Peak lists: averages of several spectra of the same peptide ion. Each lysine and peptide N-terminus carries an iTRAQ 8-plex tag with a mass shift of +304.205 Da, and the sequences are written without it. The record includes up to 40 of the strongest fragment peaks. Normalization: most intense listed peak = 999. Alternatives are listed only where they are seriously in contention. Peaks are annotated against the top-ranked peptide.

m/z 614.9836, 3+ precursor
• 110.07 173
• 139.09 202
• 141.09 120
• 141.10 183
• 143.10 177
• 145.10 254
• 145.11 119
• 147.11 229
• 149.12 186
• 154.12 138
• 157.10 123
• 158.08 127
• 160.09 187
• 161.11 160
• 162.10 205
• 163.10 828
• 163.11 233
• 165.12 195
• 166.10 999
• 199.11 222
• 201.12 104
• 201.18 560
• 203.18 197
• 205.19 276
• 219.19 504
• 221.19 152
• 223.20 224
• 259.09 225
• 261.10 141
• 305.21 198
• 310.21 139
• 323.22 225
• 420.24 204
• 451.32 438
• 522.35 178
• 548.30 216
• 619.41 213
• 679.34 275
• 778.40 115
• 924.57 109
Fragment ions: 451.32 [y1], 522.35 [y2], 619.41 [y3], 310.21 [y3++], 420.24 [b1], 548.30 [b3], 679.34 [b4], 778.40 [b5], 305.21 [intact tag]
Shortlist:
1) DAGMVN[Deamidated]SDEPAK (firm)
Modifications: deamidation on N6
Calculated monoisotopic mass: 1841.9291 Da
Share of listed intensity explained: 20%
Bonds covered: 7 of 11
Source protein: Leucine--tRNA ligase (leuS, P07813)
Protein positions: 550-561
Protein's organism: Escherichia coli
Stretches of unproven order: A2-G3, N6-E9

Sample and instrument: The sample was obtained from Escherichia coli. Ion dissociation was performed by HCD.